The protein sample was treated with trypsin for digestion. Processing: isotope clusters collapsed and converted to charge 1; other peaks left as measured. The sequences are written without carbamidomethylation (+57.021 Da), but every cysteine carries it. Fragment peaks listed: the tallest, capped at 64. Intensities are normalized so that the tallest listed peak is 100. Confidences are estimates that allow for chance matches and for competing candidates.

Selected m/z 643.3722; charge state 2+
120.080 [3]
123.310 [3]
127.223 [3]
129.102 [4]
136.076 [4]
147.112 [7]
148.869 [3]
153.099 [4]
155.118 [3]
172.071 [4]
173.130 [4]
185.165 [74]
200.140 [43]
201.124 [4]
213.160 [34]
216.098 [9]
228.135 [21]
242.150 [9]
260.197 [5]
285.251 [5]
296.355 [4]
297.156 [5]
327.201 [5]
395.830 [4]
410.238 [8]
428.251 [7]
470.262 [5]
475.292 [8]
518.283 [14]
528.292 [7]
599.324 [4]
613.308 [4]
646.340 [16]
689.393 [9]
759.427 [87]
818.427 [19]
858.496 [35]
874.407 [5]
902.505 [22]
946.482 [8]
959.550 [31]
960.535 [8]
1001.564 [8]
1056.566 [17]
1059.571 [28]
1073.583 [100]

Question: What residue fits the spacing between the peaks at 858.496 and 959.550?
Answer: The gap equals 101.054 and corresponds to threonine (T), which has a residue mass of 101.048.

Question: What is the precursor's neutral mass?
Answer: (m/z − 1.00728) × 2 = 1284.730 Da.

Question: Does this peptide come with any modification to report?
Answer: Nope.

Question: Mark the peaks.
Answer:
y1-H2O	129.10
y1	147.11
internal-TV-CO	173.13
a2	185.17
internal-TV	201.12
b2	213.16
internal-NT	216.10
internal-LQ	242.15
y2	260.20
b3	327.20
b4-H2O	410.24
b4	428.25
internal-VLQE	470.26
y4	518.28
y9-H2O(2+)	528.29
y5	646.34
y6	759.43
y7	858.50
y8	959.55
y9-NH3	1056.57
y9	1073.58

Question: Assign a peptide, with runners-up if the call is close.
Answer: LVNTVLQEELK - 0.99

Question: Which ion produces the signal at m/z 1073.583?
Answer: The identity of the m/z 1073.583 peak is y9: the last 9 residues (NTVLQEELK), charge 1+.

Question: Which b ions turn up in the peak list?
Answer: b2, b3 and b4.

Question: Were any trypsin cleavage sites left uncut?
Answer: None were missed.